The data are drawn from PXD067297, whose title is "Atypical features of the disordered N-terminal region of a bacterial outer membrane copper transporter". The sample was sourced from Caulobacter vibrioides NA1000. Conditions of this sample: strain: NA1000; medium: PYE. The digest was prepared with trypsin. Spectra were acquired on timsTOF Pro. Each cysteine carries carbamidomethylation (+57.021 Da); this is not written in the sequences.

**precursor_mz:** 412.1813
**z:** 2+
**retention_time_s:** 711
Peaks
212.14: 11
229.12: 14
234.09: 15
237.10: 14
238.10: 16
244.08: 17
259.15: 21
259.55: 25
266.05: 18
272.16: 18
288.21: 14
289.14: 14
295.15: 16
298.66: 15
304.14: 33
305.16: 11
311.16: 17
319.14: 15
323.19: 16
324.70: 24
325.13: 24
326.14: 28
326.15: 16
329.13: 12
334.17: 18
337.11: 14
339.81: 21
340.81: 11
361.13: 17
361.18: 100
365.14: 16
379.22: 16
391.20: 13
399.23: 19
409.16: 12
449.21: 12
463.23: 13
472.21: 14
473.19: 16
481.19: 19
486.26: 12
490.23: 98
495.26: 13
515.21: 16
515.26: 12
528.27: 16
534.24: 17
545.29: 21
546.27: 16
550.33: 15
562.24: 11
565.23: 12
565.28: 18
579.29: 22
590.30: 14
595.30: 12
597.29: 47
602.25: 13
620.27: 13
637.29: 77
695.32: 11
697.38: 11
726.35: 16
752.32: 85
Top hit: ADFEGER - strong, 95%
Mods: none
Formula: C34H50N10O14
Monoisotopic mass: 822.3508 Da
Error: -3.3 ppm
Protein's organism: Caulobacter vibrioides
Order taken from the database: G5-R7
Peak annotations: 361.18 y3 | 472.21 y4-H2O | 473.19 y4-NH3 | 490.23 y4 | 620.27 y5-NH3 | 637.29 y5 | 752.32 y6